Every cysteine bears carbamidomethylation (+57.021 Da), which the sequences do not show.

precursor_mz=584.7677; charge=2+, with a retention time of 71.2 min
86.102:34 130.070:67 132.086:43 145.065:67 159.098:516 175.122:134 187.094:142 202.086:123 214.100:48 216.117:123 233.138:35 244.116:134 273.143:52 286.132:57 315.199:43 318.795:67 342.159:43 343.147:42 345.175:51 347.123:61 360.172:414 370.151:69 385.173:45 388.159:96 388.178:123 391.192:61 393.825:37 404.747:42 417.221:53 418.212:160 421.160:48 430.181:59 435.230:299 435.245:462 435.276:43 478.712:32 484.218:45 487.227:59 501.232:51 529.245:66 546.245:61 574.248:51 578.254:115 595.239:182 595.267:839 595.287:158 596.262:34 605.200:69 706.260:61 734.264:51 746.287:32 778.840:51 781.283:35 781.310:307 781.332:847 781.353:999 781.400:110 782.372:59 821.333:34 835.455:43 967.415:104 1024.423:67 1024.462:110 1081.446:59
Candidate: SGGWWCPYR (very high)
PTMs: only the fixed ones
Formula: C54H69N15O13S
Monoisotopic mass: 1167.4920 Da
Error: +24.7 ppm
Share of listed intensity explained: 46%
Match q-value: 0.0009
Source protein: Uncharacterized protein (FJT64_019516, A0A6A4WZU1)
Location: 44-52
Identified fragments: y5 at 781.353, y4 at 595.267, a4 at 360.172, y3 at 435.230, y3-NH3 at 418.212, y1 at 175.122, b3 at 202.086, y4-NH3 at 578.254, y7 at 1024.462, y6 at 967.415, b4 at 388.159, b4-H2O at 370.151, b2 at 145.065, a5 at 546.245, y8 at 1081.446, y3-H2O at 417.221, b5 at 574.248, b6 at 734.264, CPY internal at 421.160, y6++ at 484.218, y4 13C at 596.262

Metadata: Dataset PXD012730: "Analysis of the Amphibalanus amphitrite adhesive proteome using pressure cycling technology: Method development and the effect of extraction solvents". The specimen is from Amphibalanus amphitrite. Sample conditions: material: adhesive (gummy glue). Digestion enzyme: trypsin. Instrument used: TripleTOF 5600.